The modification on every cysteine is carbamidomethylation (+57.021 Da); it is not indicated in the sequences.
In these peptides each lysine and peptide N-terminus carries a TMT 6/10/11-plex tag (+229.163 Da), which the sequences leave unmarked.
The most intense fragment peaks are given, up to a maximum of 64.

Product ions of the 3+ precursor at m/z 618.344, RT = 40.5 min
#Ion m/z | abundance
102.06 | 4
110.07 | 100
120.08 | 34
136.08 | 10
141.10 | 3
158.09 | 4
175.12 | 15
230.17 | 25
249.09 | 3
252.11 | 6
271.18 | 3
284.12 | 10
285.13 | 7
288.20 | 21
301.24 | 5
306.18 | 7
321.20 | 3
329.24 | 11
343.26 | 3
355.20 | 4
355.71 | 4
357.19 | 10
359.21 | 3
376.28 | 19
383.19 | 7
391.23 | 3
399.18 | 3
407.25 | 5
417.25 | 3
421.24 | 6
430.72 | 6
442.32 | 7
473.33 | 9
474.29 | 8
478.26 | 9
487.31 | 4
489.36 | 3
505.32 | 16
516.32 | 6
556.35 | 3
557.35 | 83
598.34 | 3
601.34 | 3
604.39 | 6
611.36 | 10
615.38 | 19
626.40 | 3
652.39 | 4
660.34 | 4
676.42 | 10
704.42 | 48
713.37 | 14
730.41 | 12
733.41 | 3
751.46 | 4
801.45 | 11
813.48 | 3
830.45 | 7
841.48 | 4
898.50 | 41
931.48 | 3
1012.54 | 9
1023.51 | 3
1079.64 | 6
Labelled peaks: y1 = 175.12; y2 = 288.20; y3 = 417.25; y4 = 516.32; y5 = 615.38; y6 = 730.41; y7 = 801.45; y8 = 898.50; y9 = 1012.54; b1 = 329.24; b2 = 442.32; b3 = 557.35; b4 = 704.42; b5 = 841.48; b5 2+ = 421.24; b6 2+ = 478.26; y1-NH3 = 158.09; y2-NH3 = 271.18; a1 = 301.24; a4 = 676.42; a5 = 813.48; int HN = 252.11; int PAD = 284.12; int FH = 285.13; int PADV = 383.19; int FHN = 399.18; imm(E) = 102.06; imm(H) = 110.07; imm(F) = 120.08; cleaved tag = 230.17
ID: VIDFHNPADVVEIR [99%]
Chemical formula: C81[13C]4H134N21[15N]O24; Monoisotopic mass: 1852.0046 Da; Matched intensity: 72%; From protein: Peptidyl-prolyl cis-trans isomerase FKBP10 (FKBP10, Q96AY3); Location: 370-383; Precursor neutral mass: 1852.010 Da; Peptide ends: one end was not made by the enzyme; Order not shown by the fragments: none

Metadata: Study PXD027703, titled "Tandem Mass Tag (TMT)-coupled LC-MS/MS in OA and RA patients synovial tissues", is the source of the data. organism=Homo sapiens. Recorded for this sample: run type: fraction series; material: synovial tissue; mixed groups: rheumatoid arthritis pools and osteoarthritis pools; extract: high pH reversed-phase peptide fraction. Enzyme: trypsin. Setup: Q Exactive, HCD.